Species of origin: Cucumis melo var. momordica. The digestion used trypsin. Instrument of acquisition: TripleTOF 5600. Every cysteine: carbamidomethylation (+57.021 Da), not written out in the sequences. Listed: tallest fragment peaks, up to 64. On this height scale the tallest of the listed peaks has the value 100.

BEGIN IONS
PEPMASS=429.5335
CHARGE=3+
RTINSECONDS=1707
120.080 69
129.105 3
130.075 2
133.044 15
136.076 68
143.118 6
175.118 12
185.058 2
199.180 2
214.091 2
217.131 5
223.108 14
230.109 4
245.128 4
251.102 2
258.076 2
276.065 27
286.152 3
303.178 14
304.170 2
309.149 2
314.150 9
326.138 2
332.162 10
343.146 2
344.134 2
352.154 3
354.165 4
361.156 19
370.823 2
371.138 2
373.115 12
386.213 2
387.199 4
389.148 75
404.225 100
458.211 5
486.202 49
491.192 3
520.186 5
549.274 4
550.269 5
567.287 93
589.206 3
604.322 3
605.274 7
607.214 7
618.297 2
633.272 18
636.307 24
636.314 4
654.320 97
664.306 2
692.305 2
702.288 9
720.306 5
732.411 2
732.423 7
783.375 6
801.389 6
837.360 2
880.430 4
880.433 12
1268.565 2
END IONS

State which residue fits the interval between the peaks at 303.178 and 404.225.
The distance between the peaks is 101.047, which fits the residue mass of threonine (T), 101.048.

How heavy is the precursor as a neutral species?
The expression (m/z − 1.00728) × 3 evaluates to 1285.579 Da.

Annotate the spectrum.
175.118 [y1] | 303.178 [y2] | 404.225 [y3] | 567.287 [y4] | 654.320 [y5] | 801.389 [y6] | 276.065 [b2] | 389.148 [b3] | 486.202 [b4] | 633.272 [b5] | 720.306 [b6] | 286.152 [y2-NH3] | 386.213 [y3-H2O] | 387.199 [y3-NH3] | 549.274 [y4-H2O] | 636.307 [y5-H2O] | 783.375 [y6-H2O] | 880.430 [y7-H2O] | 371.138 [b3-H2O] | 702.288 [b6-H2O] | 133.044 [a1] | 361.156 [a3] | 605.274 [a5] | 692.305 [a6] | 217.131 [int PF-CO] | 223.108 [int SY-CO] | 245.128 [int PF] | 251.102 [int SY] | 314.150 [int PFS-H2O] | 332.162 [int PFS] | 120.080 [immonium F] | 136.076 [immonium Y]

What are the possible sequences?
CDIPFSYTQR (99%)

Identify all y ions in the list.
y1, y2, y3, y4, y5 and y6.

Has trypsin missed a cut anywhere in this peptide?
It has none.

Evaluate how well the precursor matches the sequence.
Calculated m/z: 429.5327; error: +2.0 ppm.

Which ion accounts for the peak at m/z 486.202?
Peak at m/z 486.202, assigned b4: the first 4 residues (CDIP), charge 1+.